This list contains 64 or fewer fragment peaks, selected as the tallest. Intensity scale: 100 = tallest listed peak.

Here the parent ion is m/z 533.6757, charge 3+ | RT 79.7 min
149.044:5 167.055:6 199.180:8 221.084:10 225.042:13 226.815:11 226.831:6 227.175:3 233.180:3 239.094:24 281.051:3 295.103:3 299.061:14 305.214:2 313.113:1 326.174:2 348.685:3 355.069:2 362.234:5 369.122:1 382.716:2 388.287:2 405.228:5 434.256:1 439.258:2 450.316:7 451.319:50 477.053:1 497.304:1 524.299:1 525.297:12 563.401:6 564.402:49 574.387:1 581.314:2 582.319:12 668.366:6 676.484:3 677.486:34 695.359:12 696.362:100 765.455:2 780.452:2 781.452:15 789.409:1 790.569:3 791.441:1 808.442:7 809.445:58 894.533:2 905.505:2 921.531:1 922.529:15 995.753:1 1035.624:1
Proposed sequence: (tmtpro)-GYGNLIIIK(tmtpro) [confident]
Monoisotopic mass: 1598.0053 Da; Precursor error: +0.0 ppm; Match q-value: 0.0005; Measured neutral mass: 1598.005 Da; Order taken from the database: none
What each peak is: 199.180 int(LI-CO), 227.175 int(LI), 305.214 whole tag, 362.234 b1, 451.319 y1, 497.304 a2, 525.297 b2, 564.402 y2, 582.319 b3, 668.366 a4, 677.486 y3, 696.362 b4, 781.452 a5, 790.569 y4, 791.441 b5-H2O, 809.445 b5, 894.533 a6, 905.505 b6-NH3, 922.529 b6

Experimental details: Cleavage enzyme: trypsin. Acquisition instrument: Orbitrap Fusion Lumos.